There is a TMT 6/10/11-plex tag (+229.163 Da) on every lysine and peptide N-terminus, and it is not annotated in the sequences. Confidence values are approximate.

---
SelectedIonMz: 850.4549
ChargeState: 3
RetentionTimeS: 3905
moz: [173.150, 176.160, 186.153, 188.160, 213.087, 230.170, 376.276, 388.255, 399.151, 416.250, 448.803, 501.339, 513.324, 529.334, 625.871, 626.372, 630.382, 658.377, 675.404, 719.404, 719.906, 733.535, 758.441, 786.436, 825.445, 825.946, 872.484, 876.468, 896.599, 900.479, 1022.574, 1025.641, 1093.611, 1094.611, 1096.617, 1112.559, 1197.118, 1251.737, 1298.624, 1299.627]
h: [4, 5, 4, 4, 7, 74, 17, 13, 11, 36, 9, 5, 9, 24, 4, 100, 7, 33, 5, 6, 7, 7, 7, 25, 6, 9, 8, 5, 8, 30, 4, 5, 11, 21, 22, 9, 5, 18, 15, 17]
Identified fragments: int. PD 213.09; intact tag 230.17; y1 376.28; a1 388.26; int. PDAD 399.15; b1 416.25; y3^2+ 448.80; a2 501.34; y4^2+ 513.32; b2 529.33; y6^2+ 626.37; a3 630.38; b3 658.38; y8^2+ 719.40; y8^2+ isotope 719.91; y2 733.54; a4 758.44; b4 786.44; y10^2+ 825.45; y10^2+ isotope 825.95; a5 872.48; int. PEEYK 876.47; y3 896.60; b5 900.48; y4 1025.64; b7 1112.56; y6 1251.74; b9 1298.62; b9 isotope 1299.63
Top hit: WLEQNPDADPEEYKK (0.99)
Modifications: only the fixed ones; Elemental formula: C107[13C]12H180N23[15N]3O35; Theoretical neutral mass: 2548.3418 Da; Organism: Drosophila melanogaster; Observed mass: 2548.343 Da; Residues whose order the peaks leave open: P6-D7, A8-D9, P10-E11

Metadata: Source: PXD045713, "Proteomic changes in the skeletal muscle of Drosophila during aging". This one is from Drosophila melanogaster. Digestion: trypsin. Mass spectrometer Orbitrap Fusion, fragmentation HCD.